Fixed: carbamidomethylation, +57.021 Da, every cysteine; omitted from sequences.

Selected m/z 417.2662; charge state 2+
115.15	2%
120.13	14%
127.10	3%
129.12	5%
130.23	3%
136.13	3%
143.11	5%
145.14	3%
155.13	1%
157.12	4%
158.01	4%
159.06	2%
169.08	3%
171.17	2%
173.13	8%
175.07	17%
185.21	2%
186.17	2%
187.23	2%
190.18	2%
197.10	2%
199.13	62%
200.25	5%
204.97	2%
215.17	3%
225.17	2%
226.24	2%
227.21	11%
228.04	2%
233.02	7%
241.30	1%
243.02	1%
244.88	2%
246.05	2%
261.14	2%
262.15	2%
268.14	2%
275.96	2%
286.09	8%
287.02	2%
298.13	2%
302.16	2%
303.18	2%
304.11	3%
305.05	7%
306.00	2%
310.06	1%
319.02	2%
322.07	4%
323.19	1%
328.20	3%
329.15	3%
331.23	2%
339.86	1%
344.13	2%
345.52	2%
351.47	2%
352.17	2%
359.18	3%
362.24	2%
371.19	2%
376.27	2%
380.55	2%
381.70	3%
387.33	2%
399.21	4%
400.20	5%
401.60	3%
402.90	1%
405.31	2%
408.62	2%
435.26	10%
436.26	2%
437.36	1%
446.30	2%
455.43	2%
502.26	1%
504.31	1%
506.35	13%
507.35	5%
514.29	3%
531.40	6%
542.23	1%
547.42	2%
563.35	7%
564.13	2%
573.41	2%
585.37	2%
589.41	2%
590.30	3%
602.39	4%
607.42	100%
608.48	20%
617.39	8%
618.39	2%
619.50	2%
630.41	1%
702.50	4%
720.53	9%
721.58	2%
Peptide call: IITALFR (firm)
Mods: none
Explained intensity: 56%
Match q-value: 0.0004
Neutral mass: 832.518 Da
Stretches of unproven order: L5-F6
Fragment annotation: 120.13 imm F, 157.12 y1-H2O, 175.07 y1, 199.13 a2, 227.21 b2, 328.20 b3, 399.21 b4, 435.26 y3, 436.26 y3+i, 506.35 y4, 507.35 y4+i, 607.42 y5, 608.48 y5+i, 702.50 y6-H2O, 720.53 y6, 721.58 y6+i

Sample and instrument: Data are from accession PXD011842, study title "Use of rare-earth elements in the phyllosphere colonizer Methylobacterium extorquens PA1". Origin (species): Methylorubrum extorquens PA1. Sample conditions: strain: PA1; material: bacterial cells. Digested with trypsin. Fragment spectra were generated by HCD and measured on Orbitrap Fusion. The fragment scans are low resolution (about ±0.5 m/z).